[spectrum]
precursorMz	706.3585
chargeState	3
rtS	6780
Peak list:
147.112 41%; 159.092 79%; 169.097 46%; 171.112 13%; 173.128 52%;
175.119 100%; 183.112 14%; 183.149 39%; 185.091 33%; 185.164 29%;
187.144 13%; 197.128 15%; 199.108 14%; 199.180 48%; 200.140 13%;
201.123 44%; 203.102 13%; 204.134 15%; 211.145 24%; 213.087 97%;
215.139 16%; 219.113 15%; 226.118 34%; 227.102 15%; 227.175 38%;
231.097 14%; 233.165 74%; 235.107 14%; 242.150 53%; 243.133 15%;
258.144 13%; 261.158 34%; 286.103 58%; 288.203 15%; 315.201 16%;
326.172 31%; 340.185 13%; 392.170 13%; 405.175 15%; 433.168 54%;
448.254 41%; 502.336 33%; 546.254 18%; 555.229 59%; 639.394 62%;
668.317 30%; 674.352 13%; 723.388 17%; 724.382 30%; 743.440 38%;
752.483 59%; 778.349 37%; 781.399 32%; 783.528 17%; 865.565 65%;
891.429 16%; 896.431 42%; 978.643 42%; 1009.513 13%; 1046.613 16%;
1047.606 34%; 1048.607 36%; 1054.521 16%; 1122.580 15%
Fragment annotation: y1 (175.119), y3 (392.170), y4 (555.229), y5 (668.317), y6 (781.399), y7 (896.431), y8 (1009.513), b2 (242.150)
Proposed peptide: LQESVPDPELIDLIYC(+57.02)GR
Est. probability: 0.99
Mods: carbamidomethylation on C16; Formula: C93H149N23O31S; Calculated monoisotopic mass: 2116.0511 Da; Precursor mass error: +1.2 ppm; Share of listed intensity explained: 17%; Backbone bonds with an ion: 8 of 17; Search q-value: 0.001; From protein: Ubiquitin-like protein 7 (UBL7, Q96S82); Taxon: Homo sapiens; Neutral mass: 2116.054 Da; Stretches of unproven order: L1-Q2, E3-L10, C16-G17

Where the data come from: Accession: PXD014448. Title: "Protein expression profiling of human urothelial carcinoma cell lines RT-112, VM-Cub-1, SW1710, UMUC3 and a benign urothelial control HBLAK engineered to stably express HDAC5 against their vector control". Biological source: Homo sapiens. Cells lysed in urea/thiourea/CHAPS buffer, proteins stacked in acrylamide gel, in-gel trypsin digestion; label-free LC-MS on Ultimate 3000 RSLC with 2 h gradient and Q Exactive Plus, data-dependent top10; MaxQuant LFQ. Experimental condition: strain: UM-UC-3; material: cultured cells; genotype: HDAC5 overexpression (lentiviral); health: urothelial carcinoma; medium: DMEM GlutaMAX with 10% fetal calf serum. The peptides result from digestion with trypsin. Fragmentation method: HCD.